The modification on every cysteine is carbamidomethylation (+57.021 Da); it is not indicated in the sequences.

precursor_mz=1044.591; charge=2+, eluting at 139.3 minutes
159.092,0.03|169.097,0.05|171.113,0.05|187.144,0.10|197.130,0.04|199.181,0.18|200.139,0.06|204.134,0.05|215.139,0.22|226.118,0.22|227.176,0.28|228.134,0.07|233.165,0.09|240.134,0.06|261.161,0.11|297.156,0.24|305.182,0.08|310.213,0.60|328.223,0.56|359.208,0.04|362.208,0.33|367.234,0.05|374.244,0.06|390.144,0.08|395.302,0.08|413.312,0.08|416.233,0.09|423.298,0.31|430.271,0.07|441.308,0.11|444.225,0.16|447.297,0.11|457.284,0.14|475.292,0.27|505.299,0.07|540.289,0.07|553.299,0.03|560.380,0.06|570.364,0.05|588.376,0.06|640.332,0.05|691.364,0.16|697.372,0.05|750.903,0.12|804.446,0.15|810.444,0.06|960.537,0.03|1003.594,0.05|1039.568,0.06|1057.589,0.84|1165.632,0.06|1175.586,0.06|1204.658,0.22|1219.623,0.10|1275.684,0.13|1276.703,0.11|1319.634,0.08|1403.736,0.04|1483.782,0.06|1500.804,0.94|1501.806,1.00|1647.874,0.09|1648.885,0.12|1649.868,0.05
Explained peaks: 171.113 (int LG), 187.144 (int IT-CO), 197.130 (int IT-H2O), 199.181 (a2), 204.134 (y2), 215.139 (int IT), 226.118 (int PQ), 227.176 (b2), 233.165 (int LF-CO), 261.161 (int LF), 297.156 (int PQA), 305.182 (y3), 310.213 (b3-H2O), 328.223 (b3), 362.208 (int TLF), 367.234 (int PGVL), 413.312 (a4), 423.298 (b4-H2O), 441.308 (b4), 444.225 (int FPQA), 475.292 (int ITLF), 505.299 (y5), 553.299 (int PGVLGE), 560.380 (a5), 570.364 (b5-H2O), 588.376 (b5), 691.364 (y7), 750.903 (y15++), 804.446 (y8), 960.537 (y10), 1057.589 (y11), 1204.658 (y12), 1275.684 (y13), 1483.782 (y15-NH3), 1500.804 (y15), 1501.806 (y15 isotope), 1647.874 (y16), 1648.885 (y16 isotope)
ID: IITLFPQAFPGVLGESLTGK (firm, 99%)
PTMs: none
Formula: C99H158N22O27
Explained intensity: 82%
Backbone bonds with an ion: 13 of 19
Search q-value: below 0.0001
Protein match: tRNA (guanine-N(1)-)-methyltransferase (trmD, Q5LNE6)
Residues the ladder does not order: P6-Q7, G11-V12, G14-E15, S16-L17, G19-K20

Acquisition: Species listed for the study: Alteromonas macleodii and Ruegeria pomeroyi DSS-3. Sample conditions: strain: DSS-3; material: cells; medium: acetate. Peptides were generated by digestion with trypsin. Acquisition was done on Orbitrap Fusion.